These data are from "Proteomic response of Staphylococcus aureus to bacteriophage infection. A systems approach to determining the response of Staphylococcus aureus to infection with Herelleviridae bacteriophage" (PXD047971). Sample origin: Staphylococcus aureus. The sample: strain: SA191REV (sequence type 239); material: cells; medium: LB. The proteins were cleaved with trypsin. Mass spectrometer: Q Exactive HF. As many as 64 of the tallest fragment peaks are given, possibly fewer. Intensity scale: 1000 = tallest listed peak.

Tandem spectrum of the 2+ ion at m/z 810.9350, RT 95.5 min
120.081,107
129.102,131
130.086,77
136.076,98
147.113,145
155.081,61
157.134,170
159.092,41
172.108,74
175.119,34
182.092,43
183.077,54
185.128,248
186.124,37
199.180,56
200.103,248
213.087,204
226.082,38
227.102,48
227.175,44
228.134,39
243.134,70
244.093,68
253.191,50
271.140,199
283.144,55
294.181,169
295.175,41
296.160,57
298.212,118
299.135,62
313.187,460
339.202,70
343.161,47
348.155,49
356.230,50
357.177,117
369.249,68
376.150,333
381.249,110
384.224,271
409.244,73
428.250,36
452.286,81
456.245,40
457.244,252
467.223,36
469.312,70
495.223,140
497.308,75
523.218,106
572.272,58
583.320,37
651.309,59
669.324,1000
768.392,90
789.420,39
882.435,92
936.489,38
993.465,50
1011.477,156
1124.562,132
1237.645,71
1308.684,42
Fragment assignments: 120.08 = imm. F, 129.10 = y1-H2O, 130.09 = y1-NH3, 136.08 = imm. Y, 147.11 = y1, 157.13 = a2, 172.11 = internal AQ-CO, 185.13 = b2, 199.18 = internal LI-CO, 200.10 = internal AQ, 213.09 = internal PD, 226.08 = internal EN-H2O, 227.18 = internal LI, 243.13 = internal IE, 244.09 = internal EN, 271.14 = internal AQA, 294.18 = y2, 295.18 = b3-H2O, 296.16 = b3-NH3, 298.21 = internal ALI, 313.19 = b3, 343.16 = internal ENV, 356.23 = a4, 357.18 = internal IEN, 376.15 = internal PDY, 384.22 = b4, 456.25 = internal IENV, 457.24 = y3, 469.31 = a5, 497.31 = b5, 523.22 = internal PDYF, 572.27 = y4, 651.31 = y5-H2O, 669.32 = y5, 768.39 = y6, 882.44 = y7, 993.47 = y8-H2O, 1011.48 = y8, 1124.56 = y9, 1237.65 = y10, 1308.68 = y11
First choice: LAQALIENVPDYFK
Reliability: 0.99
PTMs: none
Calculated mass: 1619.8559 Da
Precursor mass error: -0.3 ppm
Cleavages seen: 12 of 13
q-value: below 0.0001
Precursor neutral mass: 1619.855 Da